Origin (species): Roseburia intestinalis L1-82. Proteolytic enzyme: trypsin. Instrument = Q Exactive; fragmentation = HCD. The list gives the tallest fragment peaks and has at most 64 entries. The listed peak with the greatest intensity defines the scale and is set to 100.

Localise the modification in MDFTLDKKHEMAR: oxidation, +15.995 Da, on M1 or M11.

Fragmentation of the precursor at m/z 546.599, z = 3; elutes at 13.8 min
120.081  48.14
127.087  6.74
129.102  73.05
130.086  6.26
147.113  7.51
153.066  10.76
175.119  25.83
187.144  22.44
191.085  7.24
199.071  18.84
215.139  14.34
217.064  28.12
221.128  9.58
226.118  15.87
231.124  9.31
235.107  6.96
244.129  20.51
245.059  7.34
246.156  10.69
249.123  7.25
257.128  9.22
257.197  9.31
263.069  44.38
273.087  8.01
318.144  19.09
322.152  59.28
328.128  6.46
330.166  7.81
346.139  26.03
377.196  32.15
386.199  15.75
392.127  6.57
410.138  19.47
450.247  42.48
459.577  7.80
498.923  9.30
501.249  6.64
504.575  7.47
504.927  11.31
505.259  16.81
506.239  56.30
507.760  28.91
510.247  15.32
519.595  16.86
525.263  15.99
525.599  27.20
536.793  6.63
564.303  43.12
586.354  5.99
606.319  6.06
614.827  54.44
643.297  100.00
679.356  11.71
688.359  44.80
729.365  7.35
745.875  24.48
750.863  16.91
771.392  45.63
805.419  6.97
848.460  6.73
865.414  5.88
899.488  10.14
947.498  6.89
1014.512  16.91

M1 accounts for y_5^2 at 322.152, y_4 at 506.239 and y_5 at 643.297, which M11 cannot do. The residue carrying it is M1: M(ox)DFTLDKKHEMAR.

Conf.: confident, 99%
Peak identities: y_5 643.297, y_5^2 322.152, y_4 506.239, y_10^2 614.827, Imm-F 120.081, y_6 771.392, y_11^2 688.359, b_2 263.069, y_9^2 564.303, y_7^2 450.247, y_3 377.196, y_8^2 507.760, parent-CH4SO^3+i 525.599, b_3-CH4SO 346.139, y_1 175.119, y_12^2 745.875, int(TL-CO) 187.144, int(DK) 244.129, b_3 410.138, b_2-CH4SO 199.071, y_8 1014.512, parent-CH4SO^3 525.263, y_6^2 386.199, int(TL) 215.139, y_11-H2O^2 679.356, y_2 246.156, y_7 899.488, int(FT-CO) 221.128, int(KK) 257.197, int(TLD) 330.166, b_2-H2O 245.059, int(FT) 249.123, b_3-H2O 392.127, y_10-NH3^2 606.319